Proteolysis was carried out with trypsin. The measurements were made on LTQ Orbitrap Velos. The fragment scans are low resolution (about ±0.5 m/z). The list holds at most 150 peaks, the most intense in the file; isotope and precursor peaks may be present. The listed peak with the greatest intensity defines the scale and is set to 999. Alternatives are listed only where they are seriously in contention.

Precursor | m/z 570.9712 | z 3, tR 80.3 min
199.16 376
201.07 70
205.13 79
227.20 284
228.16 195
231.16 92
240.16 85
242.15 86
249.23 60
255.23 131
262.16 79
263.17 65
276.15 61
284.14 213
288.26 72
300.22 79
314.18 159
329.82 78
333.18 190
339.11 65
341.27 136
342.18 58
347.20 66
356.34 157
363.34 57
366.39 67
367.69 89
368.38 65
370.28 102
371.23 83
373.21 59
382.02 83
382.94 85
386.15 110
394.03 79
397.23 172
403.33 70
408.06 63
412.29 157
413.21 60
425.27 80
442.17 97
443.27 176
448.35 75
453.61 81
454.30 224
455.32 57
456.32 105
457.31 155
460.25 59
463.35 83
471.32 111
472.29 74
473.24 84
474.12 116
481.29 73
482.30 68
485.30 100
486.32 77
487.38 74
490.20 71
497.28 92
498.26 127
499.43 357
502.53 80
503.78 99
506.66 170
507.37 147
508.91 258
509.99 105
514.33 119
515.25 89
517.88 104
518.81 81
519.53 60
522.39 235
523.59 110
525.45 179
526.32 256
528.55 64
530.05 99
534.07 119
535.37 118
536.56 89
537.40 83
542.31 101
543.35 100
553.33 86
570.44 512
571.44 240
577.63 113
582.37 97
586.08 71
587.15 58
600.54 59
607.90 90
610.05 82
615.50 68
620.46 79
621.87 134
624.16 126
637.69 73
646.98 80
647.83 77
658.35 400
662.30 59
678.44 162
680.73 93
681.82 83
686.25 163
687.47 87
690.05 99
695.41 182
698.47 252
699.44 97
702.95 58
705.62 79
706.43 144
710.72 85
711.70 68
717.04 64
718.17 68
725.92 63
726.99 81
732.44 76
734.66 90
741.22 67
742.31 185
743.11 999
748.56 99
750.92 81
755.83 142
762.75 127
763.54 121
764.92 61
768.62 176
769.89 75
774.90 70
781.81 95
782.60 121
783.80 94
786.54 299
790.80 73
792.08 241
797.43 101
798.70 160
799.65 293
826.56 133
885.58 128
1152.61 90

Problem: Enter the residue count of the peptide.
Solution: Residue count: 15.

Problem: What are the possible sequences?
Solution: GAPEVQLMVQSPWLR
Estimated probability: 99%
Other possibilities: n/a

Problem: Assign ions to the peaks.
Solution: y2 (288.26), y7++ (443.27), b5 (454.30), b5 isotope (455.32), y3-H2O (456.32), y3-NH3 (457.31), b9++ (463.35), y8++ (508.91), b6 (582.37), y5 (658.35), b7 (695.41), y12++ (743.11), y6 (786.54), y13++ (792.08), b8 (826.56), y7 (885.58)

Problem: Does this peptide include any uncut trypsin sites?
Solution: None present.